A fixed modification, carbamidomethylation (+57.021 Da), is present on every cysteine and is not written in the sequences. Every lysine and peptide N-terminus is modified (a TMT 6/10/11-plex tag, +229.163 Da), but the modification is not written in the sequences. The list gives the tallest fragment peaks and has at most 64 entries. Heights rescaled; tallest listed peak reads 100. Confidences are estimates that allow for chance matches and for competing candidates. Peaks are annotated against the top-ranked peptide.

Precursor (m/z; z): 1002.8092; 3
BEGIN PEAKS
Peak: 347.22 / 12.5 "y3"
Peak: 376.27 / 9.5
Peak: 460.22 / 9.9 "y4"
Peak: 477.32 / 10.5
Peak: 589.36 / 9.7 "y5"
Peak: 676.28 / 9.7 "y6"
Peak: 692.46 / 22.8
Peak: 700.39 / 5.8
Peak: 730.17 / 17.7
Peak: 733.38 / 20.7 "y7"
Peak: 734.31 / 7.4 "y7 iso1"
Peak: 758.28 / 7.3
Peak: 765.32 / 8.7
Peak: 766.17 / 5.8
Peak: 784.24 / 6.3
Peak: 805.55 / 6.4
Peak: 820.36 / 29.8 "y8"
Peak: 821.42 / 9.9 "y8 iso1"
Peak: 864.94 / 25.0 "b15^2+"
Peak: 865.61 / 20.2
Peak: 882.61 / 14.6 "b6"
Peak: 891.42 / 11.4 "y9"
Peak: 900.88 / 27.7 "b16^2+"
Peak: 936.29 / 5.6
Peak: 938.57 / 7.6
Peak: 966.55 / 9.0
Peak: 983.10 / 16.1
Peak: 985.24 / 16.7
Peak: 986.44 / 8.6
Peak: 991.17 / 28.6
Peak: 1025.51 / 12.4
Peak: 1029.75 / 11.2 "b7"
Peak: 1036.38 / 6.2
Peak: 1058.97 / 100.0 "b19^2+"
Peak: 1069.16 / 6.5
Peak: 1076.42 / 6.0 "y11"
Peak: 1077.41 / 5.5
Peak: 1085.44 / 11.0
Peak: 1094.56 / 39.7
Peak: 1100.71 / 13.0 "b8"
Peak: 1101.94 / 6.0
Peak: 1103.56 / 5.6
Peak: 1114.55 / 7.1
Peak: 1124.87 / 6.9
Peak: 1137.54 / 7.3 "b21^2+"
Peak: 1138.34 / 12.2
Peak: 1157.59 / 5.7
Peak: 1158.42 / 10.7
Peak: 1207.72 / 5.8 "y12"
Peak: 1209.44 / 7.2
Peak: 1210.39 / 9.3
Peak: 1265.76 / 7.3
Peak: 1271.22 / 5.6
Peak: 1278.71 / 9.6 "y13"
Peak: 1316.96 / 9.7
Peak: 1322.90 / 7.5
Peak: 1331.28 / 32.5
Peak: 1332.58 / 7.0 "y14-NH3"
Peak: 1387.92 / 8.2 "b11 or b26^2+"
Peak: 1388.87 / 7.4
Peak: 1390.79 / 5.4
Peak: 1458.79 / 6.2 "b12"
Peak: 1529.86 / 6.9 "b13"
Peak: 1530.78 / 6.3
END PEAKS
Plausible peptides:
1. GFGYVEFASAEAAQAAMNAASGSEIDGR, 99%
Formula: C126[13C]4H197N34[15N]O45S; Backbone bonds with an ion: 15 of 27; From protein: Nucleolin S homeolog (PAPYR_8034, A0ABQ8UBH7); Location: 209-236; Protein's organism: Paratrimastix pyriformis; Neutral mass: 3005.406 Da; Residues whose order the peaks leave open: G1-E6, S9-A12, Q14-A15, N18-A19, D26-R28

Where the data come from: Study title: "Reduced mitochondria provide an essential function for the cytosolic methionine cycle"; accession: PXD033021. Derived from Paratrimastix pyriformis. Sample details: material: cells; tmt channels: differential centrifugation subcellular fractions (LOPIT). Proteolysis was carried out with trypsin. Data were collected with CID fragmentation on Orbitrap Fusion. Fragment tolerance: 0.5 m/z.